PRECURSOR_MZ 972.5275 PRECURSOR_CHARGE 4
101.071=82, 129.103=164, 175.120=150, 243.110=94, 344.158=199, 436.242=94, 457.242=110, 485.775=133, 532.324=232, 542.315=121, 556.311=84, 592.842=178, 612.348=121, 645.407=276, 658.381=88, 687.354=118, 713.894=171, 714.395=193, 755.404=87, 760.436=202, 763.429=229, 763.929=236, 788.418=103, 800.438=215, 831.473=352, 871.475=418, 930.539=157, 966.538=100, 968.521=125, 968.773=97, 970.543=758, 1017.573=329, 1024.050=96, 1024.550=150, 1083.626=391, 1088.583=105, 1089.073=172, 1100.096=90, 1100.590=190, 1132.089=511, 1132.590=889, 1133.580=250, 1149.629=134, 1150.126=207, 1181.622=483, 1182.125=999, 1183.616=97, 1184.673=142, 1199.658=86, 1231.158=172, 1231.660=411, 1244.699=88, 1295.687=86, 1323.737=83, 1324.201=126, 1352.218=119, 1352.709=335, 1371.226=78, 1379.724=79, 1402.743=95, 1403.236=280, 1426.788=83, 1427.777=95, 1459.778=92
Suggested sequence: KAMLQDIAVLTGGQVVSEDM(ox)GIKLENISVADLGTAKR (prob. 99%)
Modifications: oxidation on M20; Mass error: +6.8 ppm; Backbone bonds with an ion: 20 of 36; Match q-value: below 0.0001; Organism: Nitratidesulfovibrio vulgaris; Measured neutral mass: 3886.081 Da; Order not shown by the fragments: K1-D6, G12-Q14, M20-E25, N26-I27, G33-K36
Annotation: imm Q 101.071; y1 175.120; int. GGQ 243.110; int. TGGQ 344.158; b8 2+ 436.242; b9 2+ 485.775; y5 532.324; b10 2+ 542.315; b11 2+ 592.842; b12-H2O 2+ 612.348; y6 645.407; b6 687.354; b14 2+ 713.894; b14 2+ isotope 714.395; y7 760.436; b15 2+ 763.429; b15 2+ isotope 763.929; b7 800.438; y8 831.473; b8 871.475; y9 930.539; y18 2+ 966.538; b9 970.543; y10 1017.573; y19 2+ 1024.050; y19 2+ isotope 1024.550; b10 1083.626; y20 2+ 1088.583; y21-CH4SO 2+ 1100.096; y21-CH4SO 2+ isotope 1100.590; y21 2+ 1132.089; y21 2+ isotope 1132.590; y22-CH4SO 2+ 1149.629; y22-CH4SO 2+ isotope 1150.126; y22 2+ 1181.622; y22 2+ isotope 1182.125; b11 1184.673; y23 2+ 1231.158; y23 2+ isotope 1231.660; y12 1244.699; y26 2+ 1352.218; y26 2+ isotope 1352.709; y27 2+ 1402.743; y27 2+ isotope 1403.236; b14 1426.788

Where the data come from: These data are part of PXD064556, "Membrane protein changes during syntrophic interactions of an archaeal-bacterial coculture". The study covers Nitratidesulfovibrio vulgaris str. Hildenborough and Methanococcus maripaludis S2. Sample details: material: whole cells; medium: CCMA medium, anaerobic, 37 °C; time: stationary phase. The protease here was trypsin. Measured on Orbitrap Exploris 480 (HCD).